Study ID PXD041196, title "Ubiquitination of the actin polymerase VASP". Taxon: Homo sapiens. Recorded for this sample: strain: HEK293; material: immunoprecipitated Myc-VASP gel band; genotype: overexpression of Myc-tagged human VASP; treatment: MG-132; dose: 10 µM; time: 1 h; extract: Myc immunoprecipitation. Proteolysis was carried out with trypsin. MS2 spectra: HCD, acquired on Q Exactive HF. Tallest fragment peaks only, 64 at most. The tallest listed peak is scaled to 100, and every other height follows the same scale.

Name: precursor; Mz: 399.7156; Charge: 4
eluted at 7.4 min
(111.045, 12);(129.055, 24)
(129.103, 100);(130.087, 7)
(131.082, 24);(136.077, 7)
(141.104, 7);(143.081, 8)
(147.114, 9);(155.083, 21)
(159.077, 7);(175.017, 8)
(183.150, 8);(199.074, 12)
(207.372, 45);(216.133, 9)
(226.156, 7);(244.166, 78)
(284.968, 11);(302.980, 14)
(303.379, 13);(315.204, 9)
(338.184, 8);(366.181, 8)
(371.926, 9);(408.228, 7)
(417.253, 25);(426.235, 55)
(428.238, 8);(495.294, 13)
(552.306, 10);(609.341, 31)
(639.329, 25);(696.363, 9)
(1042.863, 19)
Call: KVSKQEEASGGPT(-18.01)APK - long shot, 35% or none of these - likely, 65%
Observed mass: 1594.833 Da
Fragment ions: {"y1-H2O": 129.10, "y2": 244.17, "y7": 609.34, "y5": 495.29, "b3": 315.20, "y8": 696.36, "y1": 147.11, "y1-NH3": 130.09, "y2-H2O": 226.16}